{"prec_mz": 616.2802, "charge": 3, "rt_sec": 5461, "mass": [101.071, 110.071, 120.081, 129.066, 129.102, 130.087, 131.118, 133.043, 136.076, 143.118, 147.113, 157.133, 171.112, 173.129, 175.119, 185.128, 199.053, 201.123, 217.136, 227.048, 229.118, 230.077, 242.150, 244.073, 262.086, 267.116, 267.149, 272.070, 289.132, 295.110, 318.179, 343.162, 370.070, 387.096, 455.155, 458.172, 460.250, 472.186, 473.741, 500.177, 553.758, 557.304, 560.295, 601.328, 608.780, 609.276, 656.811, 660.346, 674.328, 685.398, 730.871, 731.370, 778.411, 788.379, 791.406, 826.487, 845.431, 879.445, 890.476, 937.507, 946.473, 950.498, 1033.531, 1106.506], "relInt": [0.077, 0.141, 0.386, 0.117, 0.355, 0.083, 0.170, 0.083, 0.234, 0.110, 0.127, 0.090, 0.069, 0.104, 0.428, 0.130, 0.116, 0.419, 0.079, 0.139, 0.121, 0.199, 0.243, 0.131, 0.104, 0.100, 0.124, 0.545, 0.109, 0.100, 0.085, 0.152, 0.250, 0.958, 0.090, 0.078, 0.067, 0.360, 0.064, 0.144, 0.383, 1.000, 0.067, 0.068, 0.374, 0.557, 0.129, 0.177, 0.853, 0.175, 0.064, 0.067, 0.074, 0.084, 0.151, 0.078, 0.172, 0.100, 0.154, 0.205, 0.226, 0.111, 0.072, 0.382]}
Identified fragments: {"y1": 175.119, "y4": 460.250, "y5": 557.304, "y6": 685.398, "y7": 845.431, "y8": 946.473, "y8 2+": 473.741, "y9": 1106.506, "y9 2+": 553.758, "y11 2+": 674.328, "y12 2+": 730.871, "y13 2+": 788.379, "b2": 272.070, "b3": 387.096, "b4": 500.177, "y10-H2O 2+": 608.780, "y10-NH3 2+": 609.276, "b3-NH3": 370.070, "a1": 133.043, "a2": 244.073, "a4": 472.186, "GL-CO internal": 143.118, "GL internal": 171.112, "DI-CO internal": 201.123, "DI internal": 229.118, "LQ internal": 242.150, "C[Carbamidomethyl]T internal": 262.086, "C[Carbamidomethyl]K internal": 289.132, "immonium Q": 101.071, "y12 2+ iso1": 731.370}
Candidate: C[Carbamidomethyl]Q[Ammonia-loss]DILQC[Carbamidomethyl]TC[Carbamidomethyl]KPGLDR
How sure: highly likely, 90%
Elemental formula: C74H123N23O26S3
Precursor error: +0.9 ppm
Neutral mass: 1845.819 Da
Residues the ladder does not order: C1-Q2, L5-Q6, G12-D14

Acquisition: The specimen is from Mus musculus. Digested with trypsin.